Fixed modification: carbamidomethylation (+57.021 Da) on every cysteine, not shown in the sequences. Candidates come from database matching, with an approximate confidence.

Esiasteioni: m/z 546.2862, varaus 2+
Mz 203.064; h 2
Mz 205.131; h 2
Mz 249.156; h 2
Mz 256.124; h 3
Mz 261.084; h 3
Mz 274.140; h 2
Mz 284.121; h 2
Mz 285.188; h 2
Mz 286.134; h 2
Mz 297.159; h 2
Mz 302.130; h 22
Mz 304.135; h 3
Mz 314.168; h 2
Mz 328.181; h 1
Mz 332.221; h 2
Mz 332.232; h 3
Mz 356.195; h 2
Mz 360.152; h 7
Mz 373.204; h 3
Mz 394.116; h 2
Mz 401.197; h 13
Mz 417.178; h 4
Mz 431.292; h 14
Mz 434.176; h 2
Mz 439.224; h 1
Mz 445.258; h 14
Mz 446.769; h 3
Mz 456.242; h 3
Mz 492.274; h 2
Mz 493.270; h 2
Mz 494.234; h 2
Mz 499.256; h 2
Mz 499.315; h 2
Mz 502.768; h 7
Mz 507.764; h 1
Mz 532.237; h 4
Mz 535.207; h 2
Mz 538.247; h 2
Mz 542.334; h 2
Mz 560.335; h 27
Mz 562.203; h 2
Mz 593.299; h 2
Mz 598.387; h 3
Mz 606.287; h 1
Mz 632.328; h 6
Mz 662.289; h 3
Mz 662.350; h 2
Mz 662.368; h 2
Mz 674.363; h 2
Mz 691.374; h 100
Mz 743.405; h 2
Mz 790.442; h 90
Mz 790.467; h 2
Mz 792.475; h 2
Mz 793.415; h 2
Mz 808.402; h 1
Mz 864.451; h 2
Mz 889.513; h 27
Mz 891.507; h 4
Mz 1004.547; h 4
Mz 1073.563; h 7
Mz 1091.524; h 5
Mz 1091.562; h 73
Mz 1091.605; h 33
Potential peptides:
#1 SDVVMEVGKK (0.99)
Chemical formula: C46H82N12O16S | Theoretical neutral mass: 1090.5692 Da | Precursor error: -10.4 ppm | Explained intensity: 76% | Backbone bonds with an ion: 7 of 9 | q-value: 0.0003 | Measured neutral mass: 1090.558 Da | Specificity: one end was not made by the enzyme | Order not shown by the fragments: G8-K10
Annotated peaks:
Mz 203.064; h 2; ann b2
Mz 205.131; h 2; ann n/a
Mz 249.156; h 2; ann n/a
Mz 256.124; h 3; ann n/a
Mz 261.084; h 3; ann n/a
Mz 274.140; h 2; ann a3
Mz 284.121; h 2; ann b3-H2O
Mz 285.188; h 2; ann internal VGK
Mz 286.134; h 2; ann n/a
Mz 297.159; h 2; ann n/a
Mz 302.130; h 22; ann b3
Mz 304.135; h 3; ann n/a
Mz 314.168; h 2; ann internal DVV
Mz 328.181; h 1; ann n/a
Mz 332.221; h 2; ann n/a
Mz 332.232; h 3; ann y3
Mz 356.195; h 2; ann n/a
Mz 360.152; h 7; ann n/a
Mz 373.204; h 3; ann a4
Mz 394.116; h 2; ann n/a
Mz 401.197; h 13; ann b4
Mz 417.178; h 4; ann internal MEVG
Mz 431.292; h 14; ann y4
Mz 434.176; h 2; ann n/a
Mz 439.224; h 1; ann n/a
Mz 445.258; h 14; ann y8^2
Mz 446.769; h 3; ann n/a
Mz 456.242; h 3; ann n/a
Mz 492.274; h 2; ann n/a
Mz 493.270; h 2; ann n/a
Mz 494.234; h 2; ann n/a
Mz 499.256; h 2; ann n/a
Mz 499.315; h 2; ann n/a
Mz 502.768; h 7; ann y9^2
Mz 507.764; h 1; ann n/a
Mz 532.237; h 4; ann b5
Mz 535.207; h 2; ann n/a
Mz 538.247; h 2; ann n/a
Mz 542.334; h 2; ann y5-H2O
Mz 560.335; h 27; ann y5
Mz 562.203; h 2; ann n/a
Mz 593.299; h 2; ann n/a
Mz 598.387; h 3; ann n/a
Mz 606.287; h 1; ann n/a
Mz 632.328; h 6; ann n/a
Mz 662.289; h 3; ann n/a
Mz 662.350; h 2; ann n/a
Mz 662.368; h 2; ann n/a
Mz 674.363; h 2; ann n/a
Mz 691.374; h 100; ann y6
Mz 743.405; h 2; ann n/a
Mz 790.442; h 90; ann y7
Mz 790.467; h 2; ann n/a
Mz 792.475; h 2; ann n/a
Mz 793.415; h 2; ann n/a
Mz 808.402; h 1; ann n/a
Mz 864.451; h 2; ann n/a
Mz 889.513; h 27; ann y8
Mz 891.507; h 4; ann n/a
Mz 1004.547; h 4; ann y9
Mz 1073.563; h 7; ann n/a
Mz 1091.524; h 5; ann n/a
Mz 1091.562; h 73; ann p
Mz 1091.605; h 33; ann n/a

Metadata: Enzyme used for proteolysis: trypsin.